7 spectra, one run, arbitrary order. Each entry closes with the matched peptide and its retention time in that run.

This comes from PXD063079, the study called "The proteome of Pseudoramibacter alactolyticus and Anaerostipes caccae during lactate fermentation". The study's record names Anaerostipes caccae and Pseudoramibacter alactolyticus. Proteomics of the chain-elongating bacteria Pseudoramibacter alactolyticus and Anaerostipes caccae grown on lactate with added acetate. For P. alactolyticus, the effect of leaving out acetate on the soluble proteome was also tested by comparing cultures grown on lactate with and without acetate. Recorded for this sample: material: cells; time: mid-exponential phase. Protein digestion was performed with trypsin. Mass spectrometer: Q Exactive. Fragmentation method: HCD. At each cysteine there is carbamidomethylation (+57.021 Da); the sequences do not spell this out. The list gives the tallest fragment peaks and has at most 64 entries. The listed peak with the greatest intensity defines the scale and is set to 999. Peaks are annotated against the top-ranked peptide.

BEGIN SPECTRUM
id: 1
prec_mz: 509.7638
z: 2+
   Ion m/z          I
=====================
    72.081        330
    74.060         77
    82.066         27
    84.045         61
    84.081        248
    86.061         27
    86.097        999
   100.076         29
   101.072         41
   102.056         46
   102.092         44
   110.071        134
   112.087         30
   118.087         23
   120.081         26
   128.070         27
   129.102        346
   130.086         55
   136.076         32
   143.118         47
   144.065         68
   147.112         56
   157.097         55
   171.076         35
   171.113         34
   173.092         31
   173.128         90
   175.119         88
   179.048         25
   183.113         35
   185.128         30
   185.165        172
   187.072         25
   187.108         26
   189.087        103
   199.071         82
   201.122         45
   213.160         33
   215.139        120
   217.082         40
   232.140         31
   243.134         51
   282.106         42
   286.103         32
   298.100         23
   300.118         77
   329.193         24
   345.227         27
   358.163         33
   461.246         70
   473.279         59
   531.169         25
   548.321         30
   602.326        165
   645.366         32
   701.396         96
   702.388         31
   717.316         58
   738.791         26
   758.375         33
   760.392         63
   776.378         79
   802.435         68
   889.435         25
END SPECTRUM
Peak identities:
86.097	immonium L/I
72.081	immonium V
602.326	y(5)
189.087	a(2)
701.396	y(6)
173.128	internal-TV-CO
175.119	y(1)
199.071	b(2)-H2O
300.118	b(3)-H2O
74.060	immonium T
802.435	y(7)
84.045	immonium E-H2O
473.279	y(4)
143.118	internal-LG-CO
102.056	immonium E
201.122	internal-TV
101.072	immonium Q
217.082	b(2)
183.113	internal-TV-H2O
171.113	internal-LG
232.140	y(2)
112.087	immonium R-NH3
345.227	y(3)
Ranked matches:
1) DTTVEQLGR, 0.99
Retention time: 18.2 min

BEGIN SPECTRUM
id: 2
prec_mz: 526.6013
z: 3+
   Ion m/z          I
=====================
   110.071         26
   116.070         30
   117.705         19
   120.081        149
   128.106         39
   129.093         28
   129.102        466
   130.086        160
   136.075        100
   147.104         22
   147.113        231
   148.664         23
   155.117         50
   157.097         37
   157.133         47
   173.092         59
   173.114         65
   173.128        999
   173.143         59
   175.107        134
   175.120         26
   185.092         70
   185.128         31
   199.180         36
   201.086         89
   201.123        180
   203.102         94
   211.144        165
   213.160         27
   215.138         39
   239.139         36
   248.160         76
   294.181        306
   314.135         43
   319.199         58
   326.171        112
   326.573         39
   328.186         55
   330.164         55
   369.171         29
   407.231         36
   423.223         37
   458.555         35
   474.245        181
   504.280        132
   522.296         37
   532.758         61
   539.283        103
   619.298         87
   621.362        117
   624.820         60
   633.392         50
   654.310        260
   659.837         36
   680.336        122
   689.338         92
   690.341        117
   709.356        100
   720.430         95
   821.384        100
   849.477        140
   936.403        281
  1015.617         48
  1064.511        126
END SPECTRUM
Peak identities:
173.128	a(2)
129.102	y(1)-H2O
936.403	y(9)
147.113	y(1)
201.123	b(2)
130.086	y(1)-NH3
504.280	y(5)
1064.511	y(10)
680.336	y(13)-H2O++
690.341	y(7)
821.384	y(8)
689.338	y(13)++
201.086	internal-EA
619.298	y(6)
248.160	y(2)
532.758	y(10)++
624.820	y(12)++
173.092	internal-AT
319.199	y(3)
330.164	b(3)
157.133	internal-AL-CO
185.128	internal-AL
116.070	y(2)-NH3++
Ranked matches:
1) SIEALKDMADGQATK, 0.99
Retention time: 27.8 min

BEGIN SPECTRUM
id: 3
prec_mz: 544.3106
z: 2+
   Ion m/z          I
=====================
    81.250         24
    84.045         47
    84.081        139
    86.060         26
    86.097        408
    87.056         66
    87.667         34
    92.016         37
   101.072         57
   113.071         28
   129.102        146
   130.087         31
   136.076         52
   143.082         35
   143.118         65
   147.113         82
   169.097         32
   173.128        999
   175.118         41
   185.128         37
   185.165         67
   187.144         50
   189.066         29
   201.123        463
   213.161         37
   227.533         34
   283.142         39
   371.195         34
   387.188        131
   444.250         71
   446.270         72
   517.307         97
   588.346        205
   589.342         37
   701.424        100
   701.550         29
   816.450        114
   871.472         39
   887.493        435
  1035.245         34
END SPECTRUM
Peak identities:
173.128	a(2)
201.123	b(2)
887.493	y(9)
86.097	immonium L/I
588.346	y(6)
129.102	y(1)-H2O
84.081	immonium K-NH3
387.188	b(4)
816.450	y(8)
701.424	y(7)
517.307	y(5)
147.113	y(1)
446.270	y(4)
444.250	y(9)++
87.056	immonium N
185.128	internal-IA
143.082	internal-AA
371.195	internal-ADIA
130.087	y(1)-NH3
Ranked matches:
1) SIADIAAGNKK, 0.99
Retention time: 17.5 min

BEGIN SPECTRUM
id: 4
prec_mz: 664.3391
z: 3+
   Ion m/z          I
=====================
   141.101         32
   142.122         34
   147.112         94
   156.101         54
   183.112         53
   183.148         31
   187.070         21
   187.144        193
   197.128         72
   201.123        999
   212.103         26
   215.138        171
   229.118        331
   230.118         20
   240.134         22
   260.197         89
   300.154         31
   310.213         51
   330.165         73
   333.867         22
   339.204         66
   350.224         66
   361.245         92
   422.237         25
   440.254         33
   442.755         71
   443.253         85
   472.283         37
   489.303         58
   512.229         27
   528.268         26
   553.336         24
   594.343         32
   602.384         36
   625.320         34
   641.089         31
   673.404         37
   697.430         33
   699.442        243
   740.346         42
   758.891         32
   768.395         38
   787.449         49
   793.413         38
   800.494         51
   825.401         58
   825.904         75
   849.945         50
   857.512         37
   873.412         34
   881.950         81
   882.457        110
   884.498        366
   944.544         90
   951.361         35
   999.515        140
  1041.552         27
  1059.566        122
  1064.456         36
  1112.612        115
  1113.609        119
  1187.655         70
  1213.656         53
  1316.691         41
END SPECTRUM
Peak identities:
201.123	a(2)
229.118	b(2)
699.442	y(6)
187.144	internal-TL-CO
215.138	internal-TL
1059.566	y(10)
882.457	y(16)++ iso1
147.112	y(1)
361.245	y(3)
944.544	y(9)
260.197	y(2)
881.950	y(16)++
825.904	y(15)++ iso1
197.128	internal-TL-H2O
1187.655	y(11)
339.204	internal-PLQ
350.224	y(6)++
825.401	y(15)++
489.303	y(4)
800.494	y(7)
849.945	y(16)-CH4SO++
740.346	b(7)-CH4SO
1316.691	y(12)
472.283	y(4)-NH3
857.512	y(8)
602.384	y(5)
594.343	y(11)++
758.891	y(14)-H2O++
300.154	internal-LDA
1041.552	y(10)-H2O
528.268	b(5)
553.336	internal-PLQTL
187.070	internal-DA
Ranked matches:
1) DILDAM[Oxidation]EKDSGTPLQTLK, 0.99
Retention time: 48.0 min

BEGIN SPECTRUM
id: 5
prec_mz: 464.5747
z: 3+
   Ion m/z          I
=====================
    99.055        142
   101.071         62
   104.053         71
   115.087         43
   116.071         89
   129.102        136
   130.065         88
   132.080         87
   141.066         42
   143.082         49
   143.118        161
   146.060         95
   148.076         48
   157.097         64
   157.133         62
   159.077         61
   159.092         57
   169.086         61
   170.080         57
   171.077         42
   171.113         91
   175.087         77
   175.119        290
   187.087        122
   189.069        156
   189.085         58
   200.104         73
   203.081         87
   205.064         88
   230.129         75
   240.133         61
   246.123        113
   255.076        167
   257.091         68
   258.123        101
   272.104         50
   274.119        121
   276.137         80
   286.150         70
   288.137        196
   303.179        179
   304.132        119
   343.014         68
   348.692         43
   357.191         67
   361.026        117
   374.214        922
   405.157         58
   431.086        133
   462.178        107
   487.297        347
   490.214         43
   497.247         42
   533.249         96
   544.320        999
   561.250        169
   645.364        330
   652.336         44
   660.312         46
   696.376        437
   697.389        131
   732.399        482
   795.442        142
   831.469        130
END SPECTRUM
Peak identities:
544.320	y(5)
374.214	y(3)
732.399	y(7)
487.297	y(4)
645.364	y(6)
175.119	y(1)
303.179	y(2)
561.250	b(5)
143.118	internal-GL-CO
129.102	internal-GV-CO
831.469	y(8)
304.132	internal-M[Oxidation]GV
462.178	b(4)
258.123	b(2)
171.113	internal-GL
205.064	internal-M[Oxidation]G
230.129	a(2)
200.104	internal-AQ
104.053	immonium M
286.150	y(2)-NH3
357.191	y(3)-NH3
157.097	internal-GV
101.071	immonium Q
159.077	internal-TG
405.157	b(3)
189.085	internal-ST
159.092	immonium W
660.312	b(6)
652.336	y(12)-NH3++
490.214	internal-WM[Oxidation]GV
497.247	b(5)-CH4SO
171.077	internal-ST-H2O
141.066	internal-TG-H2O
Ranked matches:
1) AWM[Oxidation]GVVSTGLAQR, 0.98
Retention time: 38.8 min

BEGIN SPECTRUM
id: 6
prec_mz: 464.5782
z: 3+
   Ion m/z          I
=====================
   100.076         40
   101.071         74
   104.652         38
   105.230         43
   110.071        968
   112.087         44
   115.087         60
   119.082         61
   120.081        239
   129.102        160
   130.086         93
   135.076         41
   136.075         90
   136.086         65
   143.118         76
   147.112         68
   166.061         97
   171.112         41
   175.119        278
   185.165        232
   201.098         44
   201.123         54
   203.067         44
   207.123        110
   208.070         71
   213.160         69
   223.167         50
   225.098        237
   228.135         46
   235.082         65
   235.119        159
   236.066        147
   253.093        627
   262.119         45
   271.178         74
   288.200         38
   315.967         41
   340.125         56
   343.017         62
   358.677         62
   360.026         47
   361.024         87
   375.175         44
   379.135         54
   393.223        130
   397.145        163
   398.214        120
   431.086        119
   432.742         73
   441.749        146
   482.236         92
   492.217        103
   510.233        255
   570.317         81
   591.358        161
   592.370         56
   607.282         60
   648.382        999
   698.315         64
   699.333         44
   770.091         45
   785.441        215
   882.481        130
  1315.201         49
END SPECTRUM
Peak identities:
648.382	y(6)
110.071	immonium H
253.093	b(2)
175.119	y(1)
510.233	b(5)
120.081	immonium F
225.098	a(2)
185.165	internal-VI-CO
785.441	y(7)
397.145	b(4)
591.358	y(5)
235.119	internal-PH
441.749	y(8)++
393.223	y(7)++
207.123	internal-PH-CO
492.217	b(5)-H2O
482.236	a(5)
570.317	y(11)++
143.118	internal-GI-CO
271.178	y(2)-NH3
213.160	internal-VI
235.082	b(2)-H2O
607.282	b(6)
340.125	b(3)
379.135	b(4)-H2O
262.119	internal-GGF
112.087	immonium R-NH3
171.112	internal-GI
288.200	y(2)
Ranked matches:
1) DHSGIPHGGFVIR, 0.99
Retention time: 25.4 min

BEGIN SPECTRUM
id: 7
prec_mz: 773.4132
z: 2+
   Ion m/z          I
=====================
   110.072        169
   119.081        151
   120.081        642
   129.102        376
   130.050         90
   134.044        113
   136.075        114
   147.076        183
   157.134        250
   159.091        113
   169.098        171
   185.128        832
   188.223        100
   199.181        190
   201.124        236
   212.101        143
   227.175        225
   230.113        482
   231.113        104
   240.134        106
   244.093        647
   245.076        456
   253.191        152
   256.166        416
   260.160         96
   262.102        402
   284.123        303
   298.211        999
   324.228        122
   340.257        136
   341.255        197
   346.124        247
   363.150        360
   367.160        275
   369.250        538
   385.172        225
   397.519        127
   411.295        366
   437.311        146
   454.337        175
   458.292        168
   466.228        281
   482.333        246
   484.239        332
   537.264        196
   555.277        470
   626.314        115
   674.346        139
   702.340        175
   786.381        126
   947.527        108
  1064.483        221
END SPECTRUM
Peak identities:
298.211	b(3)
185.128	b(2)
244.093	y(2)-H2O
120.081	immonium F
230.113	internal-TQ
555.277	internal-PADTVA
245.076	y(2)-NH3
262.102	y(2)
411.295	b(4)
363.150	y(3)
484.239	internal-PADTV
284.123	internal-PAD
157.134	a(2)
346.124	y(3)-NH3
482.333	b(5)
201.124	internal-TV
385.172	internal-PADT
227.175	internal-LL
1064.483	y(10)
199.181	internal-LL-CO
454.337	a(5)
169.098	internal-AP
212.101	internal-TQ-H2O
340.257	internal-LLL
134.044	y(1)
240.134	internal-APA
Ranked matches:
1) ALLLAPADTVAFTQD, 0.99
Retention time: 53.0 min